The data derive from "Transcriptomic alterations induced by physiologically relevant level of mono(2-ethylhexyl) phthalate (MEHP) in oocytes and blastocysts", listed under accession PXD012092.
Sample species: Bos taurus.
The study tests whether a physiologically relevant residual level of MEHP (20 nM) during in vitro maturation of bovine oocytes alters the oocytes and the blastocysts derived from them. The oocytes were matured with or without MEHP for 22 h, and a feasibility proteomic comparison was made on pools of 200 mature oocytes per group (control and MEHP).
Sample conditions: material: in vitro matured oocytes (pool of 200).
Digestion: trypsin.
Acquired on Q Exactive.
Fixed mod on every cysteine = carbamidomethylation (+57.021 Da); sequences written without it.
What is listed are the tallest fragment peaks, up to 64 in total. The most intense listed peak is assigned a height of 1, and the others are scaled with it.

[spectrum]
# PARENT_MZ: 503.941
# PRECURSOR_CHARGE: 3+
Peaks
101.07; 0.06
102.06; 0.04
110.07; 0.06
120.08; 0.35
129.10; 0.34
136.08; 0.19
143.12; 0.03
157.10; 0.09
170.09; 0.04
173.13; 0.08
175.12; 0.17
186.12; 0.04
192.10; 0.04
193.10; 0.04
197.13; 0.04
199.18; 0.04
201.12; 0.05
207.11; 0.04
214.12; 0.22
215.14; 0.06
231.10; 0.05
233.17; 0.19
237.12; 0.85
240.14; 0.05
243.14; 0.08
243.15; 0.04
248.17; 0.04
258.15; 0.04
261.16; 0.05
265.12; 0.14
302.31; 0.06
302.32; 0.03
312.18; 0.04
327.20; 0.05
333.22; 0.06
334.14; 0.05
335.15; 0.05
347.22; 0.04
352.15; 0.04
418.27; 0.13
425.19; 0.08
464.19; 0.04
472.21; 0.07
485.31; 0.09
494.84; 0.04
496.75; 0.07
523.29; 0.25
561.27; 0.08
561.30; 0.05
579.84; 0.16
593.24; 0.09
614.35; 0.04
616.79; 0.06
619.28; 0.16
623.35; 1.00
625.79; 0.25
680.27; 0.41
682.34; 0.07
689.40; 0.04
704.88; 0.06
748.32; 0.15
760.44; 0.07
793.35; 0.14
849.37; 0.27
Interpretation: TYSLGSALRPTTSR 0.90
Elemental formula: C64H108N20O22; Share of listed intensity explained: 40%; Bonds covered: 6 of 13; Source protein: Vimentin (VIM, P48616); Position in protein: 37-50; Organism: Bos taurus; Order not fixed by the main ion series: G5-R9, P10-S13
Peak annotations: 136.08: immonium Y, 175.12: y_1, 237.12: a_2, 240.14: int. SLG-H2O, 258.15: int. SLG, 265.12: b_2, 334.14: b_3-H2O, 352.15: b_3, 523.29: y_10++, 561.30: y_5, 579.84: y_11++, 614.35: y_12-H2O++, 623.35: y_12++, 704.88: y_13++